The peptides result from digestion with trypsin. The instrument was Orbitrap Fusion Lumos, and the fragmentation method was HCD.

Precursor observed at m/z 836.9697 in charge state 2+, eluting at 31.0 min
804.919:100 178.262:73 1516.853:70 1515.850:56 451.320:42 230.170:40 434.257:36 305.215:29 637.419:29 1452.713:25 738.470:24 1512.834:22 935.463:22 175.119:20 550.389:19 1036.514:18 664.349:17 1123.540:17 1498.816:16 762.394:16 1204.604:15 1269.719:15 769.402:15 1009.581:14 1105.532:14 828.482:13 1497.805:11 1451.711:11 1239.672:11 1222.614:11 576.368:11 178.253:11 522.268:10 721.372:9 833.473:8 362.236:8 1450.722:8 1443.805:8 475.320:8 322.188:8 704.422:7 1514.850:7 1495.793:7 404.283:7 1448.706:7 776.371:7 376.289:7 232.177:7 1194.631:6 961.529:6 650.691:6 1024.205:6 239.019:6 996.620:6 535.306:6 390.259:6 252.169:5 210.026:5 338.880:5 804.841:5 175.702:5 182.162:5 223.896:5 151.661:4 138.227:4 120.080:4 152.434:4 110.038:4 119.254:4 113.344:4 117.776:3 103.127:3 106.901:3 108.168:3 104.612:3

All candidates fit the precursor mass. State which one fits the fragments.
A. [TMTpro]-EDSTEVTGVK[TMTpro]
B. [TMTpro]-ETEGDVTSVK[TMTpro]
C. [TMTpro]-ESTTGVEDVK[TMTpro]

The answer is [TMTpro]-ETEGDVTSVK[TMTpro], option B. b and y ions matched to peaks: 6 for A, 14 for B and 6 for C.

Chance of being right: 99%
What each peak is: 305.215: tag ion | 434.257: b1 | 451.320: y1 | 535.306: b2 | 550.389: y2 | 637.419: y3 | 664.349: b3 | 721.372: b4 | 738.470: y4 | 935.463: b6 | 1009.581: y7 | 1036.514: b7 | 1105.532: b8-H2O | 1123.540: b8 | 1204.604: b9-H2O | 1222.614: b9 | 1239.672: y9